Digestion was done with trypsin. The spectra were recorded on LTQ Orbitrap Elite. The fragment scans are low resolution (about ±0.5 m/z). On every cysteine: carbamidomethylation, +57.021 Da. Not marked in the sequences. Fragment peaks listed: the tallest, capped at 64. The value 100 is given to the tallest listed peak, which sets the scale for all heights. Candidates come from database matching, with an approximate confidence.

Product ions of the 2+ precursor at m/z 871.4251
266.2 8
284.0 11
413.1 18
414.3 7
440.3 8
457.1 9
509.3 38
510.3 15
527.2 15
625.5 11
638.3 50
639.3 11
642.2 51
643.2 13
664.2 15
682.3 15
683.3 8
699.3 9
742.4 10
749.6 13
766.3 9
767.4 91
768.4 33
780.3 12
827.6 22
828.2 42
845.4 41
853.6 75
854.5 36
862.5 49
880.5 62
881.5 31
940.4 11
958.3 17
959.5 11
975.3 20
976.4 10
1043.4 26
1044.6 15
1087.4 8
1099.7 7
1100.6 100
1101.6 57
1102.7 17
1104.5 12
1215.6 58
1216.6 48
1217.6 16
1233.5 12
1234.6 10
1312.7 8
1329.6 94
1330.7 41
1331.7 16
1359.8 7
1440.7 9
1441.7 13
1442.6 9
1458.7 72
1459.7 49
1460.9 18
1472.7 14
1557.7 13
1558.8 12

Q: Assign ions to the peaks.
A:
509.3	y5
638.3	y6 +E
767.4	y7 +E
880.5	y8 +I
1043.4	y9 +Y
1100.6	y10 +G
1215.6	y11 +D
1329.6	y12 +N
1458.7	y13 +E
1557.7	y14 +V
828.2	y15++ +P
284.0	b3 +SPV
413.1	b4 +E
527.2	b5 +N
642.2	b6 +D
699.3	b7 +G
975.3	b9 +YI
1104.5	b10 +E
1233.5	b11 +E
1440.7	y13-H2O
1441.7	y13-NH3
266.2	b3-H2O
682.3	b7-NH3
958.3	b9-NH3
1087.4	b10-NH3
1472.7	b14-H2O
862.5	precursor-H2O++
639.3	y6 M+1
643.2	b6 M+1
683.3	b7-NH3 M+1
768.4	y7 M+1
881.5	y8 M+1
959.5	b9-NH3 M+1
976.4	b9 M+1
1044.6	y9 M+1
1101.6	y10 M+1
1216.6	y11 M+1
1234.6	b11 M+1
1330.7	y12 M+1
1442.6	y13-NH3 M+1
1459.7	y13 M+1
1558.8	y14 M+1

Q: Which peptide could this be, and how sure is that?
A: SPVENDGYIEEGSITK[+4.0251]
Match probability: 99%
Close rivals: none

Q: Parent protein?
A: Sex comb on midleg-like protein 1 (SCML1, Q9UN30), residues 238 to 253.

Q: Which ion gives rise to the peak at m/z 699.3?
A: The signal at m/z 699.3 is annotated b7: the first 7 residues (SPVENDG), charge 1+.